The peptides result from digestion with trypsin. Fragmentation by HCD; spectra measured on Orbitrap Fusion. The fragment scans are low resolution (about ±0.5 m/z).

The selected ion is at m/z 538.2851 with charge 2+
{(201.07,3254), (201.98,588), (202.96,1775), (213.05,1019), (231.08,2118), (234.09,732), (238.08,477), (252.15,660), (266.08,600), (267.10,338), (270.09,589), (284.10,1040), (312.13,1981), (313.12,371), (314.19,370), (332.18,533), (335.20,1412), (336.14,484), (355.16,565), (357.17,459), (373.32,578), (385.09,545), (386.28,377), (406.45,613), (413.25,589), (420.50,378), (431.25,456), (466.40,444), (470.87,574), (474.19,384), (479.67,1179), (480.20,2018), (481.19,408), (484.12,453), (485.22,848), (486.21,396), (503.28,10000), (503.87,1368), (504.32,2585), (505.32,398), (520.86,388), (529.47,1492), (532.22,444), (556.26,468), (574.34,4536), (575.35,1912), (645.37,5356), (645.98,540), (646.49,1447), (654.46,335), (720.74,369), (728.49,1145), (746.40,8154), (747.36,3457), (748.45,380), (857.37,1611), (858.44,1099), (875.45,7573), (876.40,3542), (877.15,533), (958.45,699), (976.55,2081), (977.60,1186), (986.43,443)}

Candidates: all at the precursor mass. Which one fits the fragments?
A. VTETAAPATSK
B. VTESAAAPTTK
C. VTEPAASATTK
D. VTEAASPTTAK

Candidate A.

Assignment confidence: 99%
Fragment annotation: b2 (201.07), y2 (234.09), y5²⁺ (252.15), b3-H2O (312.13), y3 (335.20), b4-H2O (413.25), b4 (431.25), y5-H2O or b5-NH3 (485.22), y5 (503.28), parent-H2O²⁺ (529.47), y6 (574.34), y6 iso1 (575.35), y7 (645.37), y8-H2O (728.49), y8 (746.40), y8 iso1 (747.36), y9-H2O (857.37), y9 (875.45), y9 iso1 (876.40), y10-H2O (958.45), y10 (976.55), y10 iso1 (977.60)